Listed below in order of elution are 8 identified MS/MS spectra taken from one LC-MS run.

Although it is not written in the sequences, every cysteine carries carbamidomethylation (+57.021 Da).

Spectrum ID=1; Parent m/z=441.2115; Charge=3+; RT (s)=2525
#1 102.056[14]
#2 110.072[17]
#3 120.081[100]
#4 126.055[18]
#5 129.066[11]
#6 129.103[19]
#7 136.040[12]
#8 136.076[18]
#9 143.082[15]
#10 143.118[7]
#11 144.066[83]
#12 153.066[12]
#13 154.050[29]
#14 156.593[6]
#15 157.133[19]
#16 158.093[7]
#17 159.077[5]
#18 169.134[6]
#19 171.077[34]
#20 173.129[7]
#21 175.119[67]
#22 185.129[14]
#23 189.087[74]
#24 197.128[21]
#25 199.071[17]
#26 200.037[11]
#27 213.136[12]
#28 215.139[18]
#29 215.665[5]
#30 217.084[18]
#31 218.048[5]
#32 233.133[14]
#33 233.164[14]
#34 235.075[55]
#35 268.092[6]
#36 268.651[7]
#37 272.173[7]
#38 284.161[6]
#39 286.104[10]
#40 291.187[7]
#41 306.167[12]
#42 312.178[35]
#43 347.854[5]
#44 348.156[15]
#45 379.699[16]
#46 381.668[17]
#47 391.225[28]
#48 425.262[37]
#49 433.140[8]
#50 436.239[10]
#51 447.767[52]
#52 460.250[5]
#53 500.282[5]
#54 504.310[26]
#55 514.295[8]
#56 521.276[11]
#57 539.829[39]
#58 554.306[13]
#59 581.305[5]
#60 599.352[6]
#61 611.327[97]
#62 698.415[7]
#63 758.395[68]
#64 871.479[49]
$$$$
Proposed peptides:
1. DTSM[Oxidation]LFGELHR (99%)
Theoretical neutral mass: 1320.6132 Da
Precursor neutral mass: 1320.613 Da
What each peak is:
102.056 imm(E)
110.072 imm(H)
120.081 imm(F)
156.593 y2++
158.093 y1-NH3
175.119 y1
189.087 a2
199.071 b2-H2O
213.136 y3++
217.084 b2
235.075 int SM[Oxidation]
268.651 y4-H2O++
286.104 b3-H2O
306.167 y5++
312.178 y2
348.156 int SM[Oxidation]L
379.699 y6++
425.262 y3
433.140 b4-H2O
436.239 y7++
554.306 y4
611.327 y5
758.395 y6
871.479 y7

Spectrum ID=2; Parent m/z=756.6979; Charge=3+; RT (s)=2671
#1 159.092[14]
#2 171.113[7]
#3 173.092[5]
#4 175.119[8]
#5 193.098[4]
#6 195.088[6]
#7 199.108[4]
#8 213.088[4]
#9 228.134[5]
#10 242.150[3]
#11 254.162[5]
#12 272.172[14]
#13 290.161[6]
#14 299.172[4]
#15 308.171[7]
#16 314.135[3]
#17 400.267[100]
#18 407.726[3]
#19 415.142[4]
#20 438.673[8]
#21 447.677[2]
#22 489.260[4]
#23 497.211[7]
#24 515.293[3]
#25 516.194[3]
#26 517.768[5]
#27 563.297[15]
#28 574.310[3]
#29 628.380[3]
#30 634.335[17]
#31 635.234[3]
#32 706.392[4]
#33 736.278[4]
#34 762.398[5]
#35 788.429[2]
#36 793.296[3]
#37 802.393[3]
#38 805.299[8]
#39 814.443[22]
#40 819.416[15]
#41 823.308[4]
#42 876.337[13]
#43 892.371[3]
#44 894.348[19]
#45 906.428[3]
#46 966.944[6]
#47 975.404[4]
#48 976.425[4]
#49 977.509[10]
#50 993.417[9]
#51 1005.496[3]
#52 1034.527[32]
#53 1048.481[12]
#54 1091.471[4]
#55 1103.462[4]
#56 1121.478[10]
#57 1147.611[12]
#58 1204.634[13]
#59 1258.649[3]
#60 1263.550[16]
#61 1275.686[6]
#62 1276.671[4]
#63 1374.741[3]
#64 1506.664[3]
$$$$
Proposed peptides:
1. TPDSDGYSAVQLGYGEIDPRK (98%)
Theoretical neutral mass: 2267.0706 Da
Precursor neutral mass: 2267.072 Da
What each peak is:
171.113 a2
199.108 b2
213.088 int PD
228.134 int VQ
242.150 int QL
254.162 int PR
299.172 int AVQ
314.135 b3
400.267 y3
407.726 y7++
489.260 y8++
515.293 y4
516.194 b5
517.768 y9++
574.310 y10++
628.380 y5
635.234 int PDSDGY
736.278 b7
805.299 b8-H2O
814.443 y7
823.308 b8
876.337 b9-H2O
894.348 b9
975.404 b10-H2O
977.509 y8
993.417 b10
1034.527 y9
1103.462 b11-H2O
1121.478 b11
1147.611 y10
1258.649 y11-NH3
1374.741 y12
Likely interfering peptide: TAYTLRPDDDDWGQAGTMVR (3+), giving b2 173.092, y1 175.119, y5 563.297, y6 634.335, b6 706.392, y7 762.398, y8 819.416, y9 1005.496, b11 1263.550

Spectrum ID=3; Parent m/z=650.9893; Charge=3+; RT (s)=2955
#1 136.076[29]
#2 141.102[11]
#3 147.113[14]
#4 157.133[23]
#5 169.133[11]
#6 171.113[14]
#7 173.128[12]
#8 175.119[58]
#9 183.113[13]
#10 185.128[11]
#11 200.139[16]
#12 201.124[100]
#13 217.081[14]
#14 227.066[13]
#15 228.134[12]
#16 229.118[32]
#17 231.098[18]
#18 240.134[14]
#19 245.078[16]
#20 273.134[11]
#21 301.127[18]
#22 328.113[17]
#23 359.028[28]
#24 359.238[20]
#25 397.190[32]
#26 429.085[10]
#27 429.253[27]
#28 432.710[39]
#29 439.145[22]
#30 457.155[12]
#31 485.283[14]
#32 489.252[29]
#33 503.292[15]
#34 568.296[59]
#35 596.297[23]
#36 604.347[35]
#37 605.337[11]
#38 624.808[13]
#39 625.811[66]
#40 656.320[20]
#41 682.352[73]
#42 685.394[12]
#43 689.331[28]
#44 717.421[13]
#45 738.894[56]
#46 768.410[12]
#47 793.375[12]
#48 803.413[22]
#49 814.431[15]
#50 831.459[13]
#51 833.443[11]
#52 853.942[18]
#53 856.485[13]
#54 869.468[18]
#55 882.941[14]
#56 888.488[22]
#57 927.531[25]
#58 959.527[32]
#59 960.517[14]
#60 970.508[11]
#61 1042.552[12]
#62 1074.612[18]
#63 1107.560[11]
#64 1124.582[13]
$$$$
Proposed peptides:
1. EDTELIDYDQVRDLAR (90%)
Theoretical neutral mass: 1949.9330 Da
Precursor neutral mass: 1949.946 Da
What each peak is:
136.076 imm(Y)
175.119 y1
217.081 a2
227.066 b2-H2O
245.078 b2
328.113 b3-H2O
359.238 y3
429.253 y7++
457.155 b4-H2O
568.296 y9++
625.811 y10++
682.352 y11++
738.894 y12++
803.413 y13++
853.942 y14++
Likely interfering peptide: DLTDSVNVM[Oxidation]AGNLTTQVR (3+), giving b2 229.118, y4 503.292, y6 717.421, y8 888.488, y9 959.527

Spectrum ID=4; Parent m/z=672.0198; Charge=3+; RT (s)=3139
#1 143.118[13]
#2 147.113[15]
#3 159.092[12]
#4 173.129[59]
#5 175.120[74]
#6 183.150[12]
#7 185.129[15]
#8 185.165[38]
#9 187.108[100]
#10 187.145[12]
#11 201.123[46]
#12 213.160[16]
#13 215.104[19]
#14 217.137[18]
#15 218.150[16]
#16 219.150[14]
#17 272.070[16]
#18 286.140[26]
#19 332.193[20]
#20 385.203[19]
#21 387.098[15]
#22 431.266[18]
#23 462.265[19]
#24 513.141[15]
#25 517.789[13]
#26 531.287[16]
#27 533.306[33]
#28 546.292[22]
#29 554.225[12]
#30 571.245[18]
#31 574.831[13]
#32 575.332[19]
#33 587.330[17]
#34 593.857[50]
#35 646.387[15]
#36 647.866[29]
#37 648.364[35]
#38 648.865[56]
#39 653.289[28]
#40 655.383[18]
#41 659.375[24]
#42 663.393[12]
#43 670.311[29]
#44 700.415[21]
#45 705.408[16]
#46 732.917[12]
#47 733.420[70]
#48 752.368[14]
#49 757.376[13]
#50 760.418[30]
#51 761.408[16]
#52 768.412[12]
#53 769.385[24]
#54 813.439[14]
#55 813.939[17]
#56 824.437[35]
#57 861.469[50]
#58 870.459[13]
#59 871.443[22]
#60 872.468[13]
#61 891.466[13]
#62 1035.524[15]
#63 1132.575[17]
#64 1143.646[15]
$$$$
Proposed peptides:
1. QENAQVVLGDVTTIDVNAK (99%)
Theoretical neutral mass: 2013.0378 Da
Precursor neutral mass: 2013.038 Da
What each peak is:
147.113 y1
201.123 y2-NH3
218.150 y2
286.140 int LGD
332.193 y3
431.266 y4
546.292 y5
554.225 b5-NH3
571.245 b5
653.289 b6-NH3
659.375 y6
670.311 b6
752.368 b7-NH3
760.418 y7
769.385 b7
813.439 y16-NH3++
813.939 y16-NH3++ M+1
861.469 y8
870.459 y17-NH3++
1132.575 y11

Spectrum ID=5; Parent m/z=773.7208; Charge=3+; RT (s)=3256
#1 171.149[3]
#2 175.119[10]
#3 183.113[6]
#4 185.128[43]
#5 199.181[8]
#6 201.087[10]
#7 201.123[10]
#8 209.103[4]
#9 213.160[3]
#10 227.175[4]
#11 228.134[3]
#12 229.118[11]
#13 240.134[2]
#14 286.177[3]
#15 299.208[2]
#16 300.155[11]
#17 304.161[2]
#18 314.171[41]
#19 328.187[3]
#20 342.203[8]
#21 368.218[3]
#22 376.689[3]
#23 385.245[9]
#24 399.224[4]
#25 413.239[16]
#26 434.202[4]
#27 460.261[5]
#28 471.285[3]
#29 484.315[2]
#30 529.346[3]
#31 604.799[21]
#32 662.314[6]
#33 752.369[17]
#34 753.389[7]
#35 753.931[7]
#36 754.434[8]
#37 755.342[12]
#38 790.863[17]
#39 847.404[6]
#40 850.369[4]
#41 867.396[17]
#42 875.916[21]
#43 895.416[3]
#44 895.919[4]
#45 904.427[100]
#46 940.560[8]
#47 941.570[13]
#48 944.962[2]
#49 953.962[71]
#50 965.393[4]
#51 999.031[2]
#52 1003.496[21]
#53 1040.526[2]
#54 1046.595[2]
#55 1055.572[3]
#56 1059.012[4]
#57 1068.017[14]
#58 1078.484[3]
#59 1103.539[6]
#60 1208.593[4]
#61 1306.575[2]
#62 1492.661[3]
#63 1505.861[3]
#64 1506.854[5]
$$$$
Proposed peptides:
1. LAEVVGGLAGEDLLDDYERER (99%)
Theoretical neutral mass: 2318.1390 Da
Precursor neutral mass: 2318.141 Da
What each peak is:
175.119 y1
185.128 b2
199.181 int LL-CO
201.087 int AE
201.123 int EV-CO
227.175 int LL
228.134 int GGL
229.118 int EV
286.177 a3
300.155 int AEV
304.161 y2
314.171 b3
328.187 int EVV
342.203 int DLL
376.689 y5++
385.245 a4
399.224 int AEVV
413.239 b4
434.202 y6++
460.261 y3
604.799 y9++
662.314 y10++
752.369 y5
755.342 y12++
790.863 y13++
847.404 y14++
850.369 y6-NH3
867.396 y6
875.916 y15++
895.416 y16-H2O++
895.919 y16-NH3++
904.427 y16++
944.962 y17-H2O++
953.962 y17++
965.393 y7-NH3
1003.496 y18++
1059.012 y19-H2O++
1068.017 y19++
1078.484 y8-NH3
1103.539 y20++
1208.593 y9
1492.661 y12-NH3

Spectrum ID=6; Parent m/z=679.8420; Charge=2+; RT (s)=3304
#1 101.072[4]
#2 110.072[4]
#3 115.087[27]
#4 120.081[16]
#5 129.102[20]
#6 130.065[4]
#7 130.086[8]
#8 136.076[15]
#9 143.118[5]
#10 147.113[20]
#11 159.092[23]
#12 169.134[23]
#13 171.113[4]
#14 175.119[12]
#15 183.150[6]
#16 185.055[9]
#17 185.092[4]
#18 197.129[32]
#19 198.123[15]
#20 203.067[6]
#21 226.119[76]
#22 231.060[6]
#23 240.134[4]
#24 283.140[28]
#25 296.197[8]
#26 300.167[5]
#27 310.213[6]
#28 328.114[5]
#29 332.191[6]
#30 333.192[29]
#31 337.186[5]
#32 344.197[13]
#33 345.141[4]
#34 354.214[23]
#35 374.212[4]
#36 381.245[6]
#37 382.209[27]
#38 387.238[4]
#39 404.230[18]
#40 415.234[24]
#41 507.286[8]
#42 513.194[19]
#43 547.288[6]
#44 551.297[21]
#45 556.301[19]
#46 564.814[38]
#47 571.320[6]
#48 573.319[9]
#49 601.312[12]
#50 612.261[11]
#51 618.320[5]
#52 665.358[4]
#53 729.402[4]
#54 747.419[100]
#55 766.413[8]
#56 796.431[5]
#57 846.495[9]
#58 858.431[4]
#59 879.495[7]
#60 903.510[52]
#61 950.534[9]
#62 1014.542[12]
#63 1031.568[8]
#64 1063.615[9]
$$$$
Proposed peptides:
1. DDPQGVPVFAWK (99%)
Theoretical neutral mass: 1357.6667 Da
Precursor neutral mass: 1357.669 Da
What each peak is:
101.072 imm(Q)
120.081 imm(F)
129.102 y1-H2O
130.086 y1-NH3
147.113 y1
159.092 imm(W)
169.134 int VP-CO
197.129 int VP
198.123 int PQ-CO
203.067 a2
226.119 int PQ
231.060 b2
283.140 int PQG
296.197 int VPV
328.114 b3
333.192 y2
344.197 int PVF
374.212 y6++
382.209 int PQGV
404.230 y3
415.234 y7-NH3++
513.194 b5
551.297 y4
556.301 y10-NH3++
564.814 y10++
601.312 int PVFAW
612.261 b6
747.419 y6
846.495 y7
903.510 y8
1014.542 y9-NH3
1031.568 y9

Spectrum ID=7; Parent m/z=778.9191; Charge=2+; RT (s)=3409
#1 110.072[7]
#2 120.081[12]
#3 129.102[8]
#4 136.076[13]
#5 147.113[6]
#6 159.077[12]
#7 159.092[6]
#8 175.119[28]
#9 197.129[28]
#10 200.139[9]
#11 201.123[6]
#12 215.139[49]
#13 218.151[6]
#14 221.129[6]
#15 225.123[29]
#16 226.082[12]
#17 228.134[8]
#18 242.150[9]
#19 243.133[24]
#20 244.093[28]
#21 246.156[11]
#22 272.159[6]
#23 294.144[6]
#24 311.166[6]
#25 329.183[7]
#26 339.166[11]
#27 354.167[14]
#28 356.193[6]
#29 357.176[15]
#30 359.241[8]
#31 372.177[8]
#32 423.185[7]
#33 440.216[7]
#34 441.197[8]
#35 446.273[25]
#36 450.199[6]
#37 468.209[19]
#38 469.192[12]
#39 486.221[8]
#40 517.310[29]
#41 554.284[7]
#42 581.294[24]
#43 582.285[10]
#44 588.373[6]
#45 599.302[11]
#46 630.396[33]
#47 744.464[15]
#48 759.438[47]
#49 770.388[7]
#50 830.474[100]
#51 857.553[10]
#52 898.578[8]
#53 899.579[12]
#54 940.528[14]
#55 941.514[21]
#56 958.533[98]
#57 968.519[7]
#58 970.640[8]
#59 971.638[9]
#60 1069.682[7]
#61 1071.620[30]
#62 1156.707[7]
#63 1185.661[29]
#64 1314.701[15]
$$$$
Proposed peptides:
1. ELENLQAELASLAR (99%)
Theoretical neutral mass: 1555.8206 Da
Precursor neutral mass: 1555.824 Da
What each peak is:
175.119 y1
200.139 int NL-CO
201.123 int SL
215.139 a2
225.123 b2-H2O
226.082 int EN-H2O
228.134 int NL
242.150 int LQ
243.133 b2
244.093 int EN
246.156 y2
339.166 int LEN-H2O
354.167 b3-H2O
356.193 int NLQ
357.176 int LEN
359.241 y3
372.177 b3
446.273 y4
468.209 b4-H2O
469.192 b4-NH3
486.221 b4
517.310 y5
581.294 b5-H2O
599.302 b5
630.396 y6
759.438 y7
830.474 y8
940.528 y9-H2O
941.514 y9-NH3
958.533 y9
1071.620 y10
1185.661 y11
1314.701 y12
Likely interfering peptide: SALGANALLGVSLAVAK (2+), giving y1 147.113, b2 159.077, y2 218.151, b3 272.159, b4 329.183, y6 588.373, y8 744.464, y9 857.553

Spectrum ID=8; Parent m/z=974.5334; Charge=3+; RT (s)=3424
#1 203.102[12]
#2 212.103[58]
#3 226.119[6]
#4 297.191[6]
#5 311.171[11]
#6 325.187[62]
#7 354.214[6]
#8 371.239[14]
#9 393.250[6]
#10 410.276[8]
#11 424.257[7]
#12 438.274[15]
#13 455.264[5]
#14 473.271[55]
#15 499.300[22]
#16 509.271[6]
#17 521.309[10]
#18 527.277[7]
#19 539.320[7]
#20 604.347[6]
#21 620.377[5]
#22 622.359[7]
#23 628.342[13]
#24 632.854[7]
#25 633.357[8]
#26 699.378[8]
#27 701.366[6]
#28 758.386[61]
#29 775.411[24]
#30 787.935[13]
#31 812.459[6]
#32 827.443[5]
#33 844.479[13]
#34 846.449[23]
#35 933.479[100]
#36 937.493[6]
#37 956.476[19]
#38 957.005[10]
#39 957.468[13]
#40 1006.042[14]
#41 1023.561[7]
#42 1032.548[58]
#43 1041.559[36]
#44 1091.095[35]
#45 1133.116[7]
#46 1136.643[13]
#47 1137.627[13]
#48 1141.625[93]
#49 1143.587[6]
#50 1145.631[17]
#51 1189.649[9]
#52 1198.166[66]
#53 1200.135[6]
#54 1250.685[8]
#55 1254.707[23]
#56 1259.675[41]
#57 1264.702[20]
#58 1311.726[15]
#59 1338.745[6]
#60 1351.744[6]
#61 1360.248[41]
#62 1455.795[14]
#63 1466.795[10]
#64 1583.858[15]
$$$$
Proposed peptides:
1. TTPNLLTVAVRGDQPVNLVSAFEQPVR (99%)
Theoretical neutral mass: 2920.5771 Da
Precursor neutral mass: 2920.578 Da
What each peak is:
203.102 b2
212.103 int PN
226.119 int QP
311.171 int PVN
325.187 int PNL
354.214 y3-NH3
371.239 y3
424.257 int PVNL
438.274 int PNLL
499.300 y4
509.271 b5-H2O
539.320 int PNLLT
622.359 b6-H2O
628.342 y5
758.386 y6-NH3
775.411 y6
846.449 y7
933.479 y8
1006.042 y18++
1032.548 y9
1041.559 y19++
1091.095 y20++
1141.625 y21++
1145.631 y10
1189.649 y22-NH3++
1198.166 y22++
1254.707 y23++
1259.675 y11
1311.726 y24++
1338.745 b13
1351.744 y25-NH3++
1360.248 y25++
1455.795 y13
1466.795 b14
1583.858 y14

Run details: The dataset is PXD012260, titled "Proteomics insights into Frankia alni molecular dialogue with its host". Taxonomy: Frankia alni ACN14a. Sample conditions: strain: ACN14a. Cleaved with trypsin. Note that the instrument was Q Exactive.